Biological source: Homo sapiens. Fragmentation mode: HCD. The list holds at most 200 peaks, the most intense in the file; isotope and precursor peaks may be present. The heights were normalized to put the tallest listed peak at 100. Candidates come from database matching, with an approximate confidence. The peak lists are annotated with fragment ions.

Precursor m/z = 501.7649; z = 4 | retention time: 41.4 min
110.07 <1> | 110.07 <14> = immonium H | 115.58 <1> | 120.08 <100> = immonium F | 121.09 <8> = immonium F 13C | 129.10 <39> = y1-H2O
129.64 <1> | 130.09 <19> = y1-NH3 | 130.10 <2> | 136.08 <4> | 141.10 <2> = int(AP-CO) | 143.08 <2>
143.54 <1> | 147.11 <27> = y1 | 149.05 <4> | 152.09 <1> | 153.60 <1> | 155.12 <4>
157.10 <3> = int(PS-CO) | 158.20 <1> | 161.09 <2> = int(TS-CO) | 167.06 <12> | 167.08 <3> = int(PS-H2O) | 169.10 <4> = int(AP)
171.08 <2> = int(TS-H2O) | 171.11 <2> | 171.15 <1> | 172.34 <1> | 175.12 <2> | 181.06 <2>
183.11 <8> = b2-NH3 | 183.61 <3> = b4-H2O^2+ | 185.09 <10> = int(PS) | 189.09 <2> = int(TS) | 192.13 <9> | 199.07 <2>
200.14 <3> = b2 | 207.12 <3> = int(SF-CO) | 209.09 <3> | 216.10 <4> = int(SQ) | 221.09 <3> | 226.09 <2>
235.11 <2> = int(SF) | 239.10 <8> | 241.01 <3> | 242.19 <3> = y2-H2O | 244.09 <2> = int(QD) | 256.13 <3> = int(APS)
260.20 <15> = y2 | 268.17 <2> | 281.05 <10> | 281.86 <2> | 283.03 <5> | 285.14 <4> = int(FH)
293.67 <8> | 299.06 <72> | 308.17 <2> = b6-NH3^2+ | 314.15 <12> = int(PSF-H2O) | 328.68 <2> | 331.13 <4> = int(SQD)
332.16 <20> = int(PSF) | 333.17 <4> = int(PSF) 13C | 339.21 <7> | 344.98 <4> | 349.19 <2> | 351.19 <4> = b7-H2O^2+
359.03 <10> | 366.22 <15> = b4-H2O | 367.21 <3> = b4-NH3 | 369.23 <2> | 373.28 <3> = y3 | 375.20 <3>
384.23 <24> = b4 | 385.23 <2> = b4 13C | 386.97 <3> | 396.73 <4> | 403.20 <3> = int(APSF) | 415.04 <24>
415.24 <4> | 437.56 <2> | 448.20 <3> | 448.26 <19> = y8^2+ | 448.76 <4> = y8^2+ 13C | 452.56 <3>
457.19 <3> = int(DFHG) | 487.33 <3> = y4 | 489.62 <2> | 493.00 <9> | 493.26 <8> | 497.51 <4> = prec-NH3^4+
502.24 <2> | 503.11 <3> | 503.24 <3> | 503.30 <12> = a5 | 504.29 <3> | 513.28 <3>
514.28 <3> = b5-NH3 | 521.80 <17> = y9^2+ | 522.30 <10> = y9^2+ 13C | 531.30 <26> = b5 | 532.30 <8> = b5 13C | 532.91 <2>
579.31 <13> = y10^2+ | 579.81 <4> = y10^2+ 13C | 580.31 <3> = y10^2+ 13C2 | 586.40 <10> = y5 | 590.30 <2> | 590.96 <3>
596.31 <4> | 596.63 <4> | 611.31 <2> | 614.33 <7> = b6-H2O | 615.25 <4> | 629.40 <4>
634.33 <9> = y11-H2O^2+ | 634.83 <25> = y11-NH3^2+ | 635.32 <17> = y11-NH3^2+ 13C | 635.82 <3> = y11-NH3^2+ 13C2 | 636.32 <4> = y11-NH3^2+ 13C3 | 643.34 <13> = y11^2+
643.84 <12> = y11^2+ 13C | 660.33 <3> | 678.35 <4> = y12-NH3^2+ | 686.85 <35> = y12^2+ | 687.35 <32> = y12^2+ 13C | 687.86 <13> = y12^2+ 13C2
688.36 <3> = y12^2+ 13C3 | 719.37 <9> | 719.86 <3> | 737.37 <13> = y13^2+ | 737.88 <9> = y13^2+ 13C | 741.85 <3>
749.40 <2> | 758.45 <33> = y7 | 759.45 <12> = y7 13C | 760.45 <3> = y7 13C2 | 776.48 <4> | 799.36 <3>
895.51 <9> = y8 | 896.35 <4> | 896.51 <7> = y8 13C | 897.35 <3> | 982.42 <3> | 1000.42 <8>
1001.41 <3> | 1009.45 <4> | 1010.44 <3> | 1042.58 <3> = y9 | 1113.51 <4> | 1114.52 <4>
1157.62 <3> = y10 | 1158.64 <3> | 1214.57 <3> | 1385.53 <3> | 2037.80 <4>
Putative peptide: KAPSFTSQDFHGDVNLLK
Reliability: 0.99
Other contenders: none in contention
Mods: none; Monoisotopic mass: 2003.0112 Da; Share of listed intensity explained: 68%; Backbone bonds with an ion: 14 of 17; Source protein: piRNA biogenesis protein EXD1 (EXD1, Q8NHP7); Observed mass: 2003.030 Da